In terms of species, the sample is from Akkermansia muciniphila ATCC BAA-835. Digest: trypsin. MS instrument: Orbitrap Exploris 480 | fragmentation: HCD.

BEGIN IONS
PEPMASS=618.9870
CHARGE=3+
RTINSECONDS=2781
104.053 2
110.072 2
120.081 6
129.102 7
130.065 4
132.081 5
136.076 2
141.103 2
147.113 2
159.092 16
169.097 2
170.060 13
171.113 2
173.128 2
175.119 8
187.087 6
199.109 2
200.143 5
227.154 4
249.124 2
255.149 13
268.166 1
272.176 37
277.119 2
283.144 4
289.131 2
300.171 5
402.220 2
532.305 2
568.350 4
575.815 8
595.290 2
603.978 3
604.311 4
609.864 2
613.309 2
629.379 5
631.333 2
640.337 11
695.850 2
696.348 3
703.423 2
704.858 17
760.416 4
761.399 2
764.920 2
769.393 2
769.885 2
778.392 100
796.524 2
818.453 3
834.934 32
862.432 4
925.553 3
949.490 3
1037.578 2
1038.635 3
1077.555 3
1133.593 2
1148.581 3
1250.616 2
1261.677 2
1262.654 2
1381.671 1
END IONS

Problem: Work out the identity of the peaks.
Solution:
175.119  y1 +R
629.379  y5
760.416  y6 +M
532.305  y8 2+ +FR
575.815  y9 2+ +S
640.337  y10 2+ +E
704.858  y11 2+ +E
778.392  y12 2+ +F
834.934  y13 2+ +I
300.171  b2 +WI
289.131  y2-NH3
402.220  y3-NH3
1133.593  y9-NH3
631.333  y10-H2O 2+
695.850  y11-H2O 2+
696.348  y11-NH3 2+
769.393  y12-H2O 2+
769.885  y12-NH3 2+
272.176  a2
613.309  precursor-NH3 3+
249.124  int FE-CO
277.119  int FE
104.053  immonium M
120.081  immonium F
159.092  immonium W

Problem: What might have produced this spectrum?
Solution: WIFEESFRMPLIMR
Confidence in the match: very high, 99%

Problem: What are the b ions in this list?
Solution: b2.